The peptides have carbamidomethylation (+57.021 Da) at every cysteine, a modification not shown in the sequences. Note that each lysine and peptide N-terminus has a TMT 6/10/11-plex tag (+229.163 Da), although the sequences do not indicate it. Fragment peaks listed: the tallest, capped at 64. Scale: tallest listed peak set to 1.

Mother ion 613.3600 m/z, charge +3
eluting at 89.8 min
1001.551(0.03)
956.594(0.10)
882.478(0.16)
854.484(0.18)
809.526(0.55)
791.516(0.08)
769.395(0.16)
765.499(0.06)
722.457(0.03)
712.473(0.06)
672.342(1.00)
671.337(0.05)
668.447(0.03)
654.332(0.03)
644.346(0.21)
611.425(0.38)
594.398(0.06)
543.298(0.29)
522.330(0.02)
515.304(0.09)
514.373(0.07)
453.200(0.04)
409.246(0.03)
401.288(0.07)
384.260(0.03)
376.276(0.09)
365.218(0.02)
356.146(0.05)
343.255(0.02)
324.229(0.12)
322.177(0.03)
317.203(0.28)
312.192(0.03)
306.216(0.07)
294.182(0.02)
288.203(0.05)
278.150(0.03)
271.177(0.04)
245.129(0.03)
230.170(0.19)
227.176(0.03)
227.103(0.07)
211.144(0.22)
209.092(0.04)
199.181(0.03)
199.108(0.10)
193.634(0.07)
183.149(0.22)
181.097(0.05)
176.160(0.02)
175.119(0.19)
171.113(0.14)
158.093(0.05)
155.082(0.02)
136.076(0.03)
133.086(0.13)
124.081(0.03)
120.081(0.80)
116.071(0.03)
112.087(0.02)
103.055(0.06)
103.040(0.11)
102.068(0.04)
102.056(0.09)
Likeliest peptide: SPEEPLFPTPLLLR (confidence 99%)
Modified residues: only the fixed ones | Elemental formula: C84[13C]4H141N18[15N]O23 | Theoretical neutral mass: 1837.0552 Da | Mass error: +1.6 ppm | Cleavages seen: 12 of 13 | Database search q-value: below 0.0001 | Source protein: [F-actin]-monooxygenase MICAL3 (Mical3, Q8CJ19) | Protein's organism: Mus musculus | Residues the ladder does not order: P2-E3
Fragment assignments:
102.056 E immonium
112.087 R-NH3 immonium
120.081 F immonium
158.093 y1-NH3
171.113 internal PT-CO
175.119 y1
181.097 internal PT-H2O
183.149 internal PL-CO
199.108 internal PT
199.181 internal LL-CO
209.092 internal PE-H2O
211.144 internal PL
227.103 internal PE
227.176 internal LL
230.170 intact tag
245.129 internal FP
271.177 y2-NH3
288.203 y2
294.182 internal TPL-H2O
306.216 y5++
312.192 internal TPL
317.203 b1
324.229 internal PLL
356.146 internal PEE
384.260 y3-NH3
401.288 y3
409.246 internal PTPL
453.200 internal PEEP
514.373 y4
515.304 a3
522.330 internal PTPLL
543.298 b3
594.398 y5-NH3
611.425 y5
644.346 a4
654.332 b4-H2O
672.342 b4
712.473 y6
769.395 b5
791.516 y7-H2O
809.526 y7
854.484 a6
882.478 b6
956.594 y8

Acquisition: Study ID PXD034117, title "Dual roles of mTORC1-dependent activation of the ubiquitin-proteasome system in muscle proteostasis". Organism: Mus musculus. Recorded for this sample: material: skeletal muscle. The digestion used trypsin. Spectra from Q Exactive HF.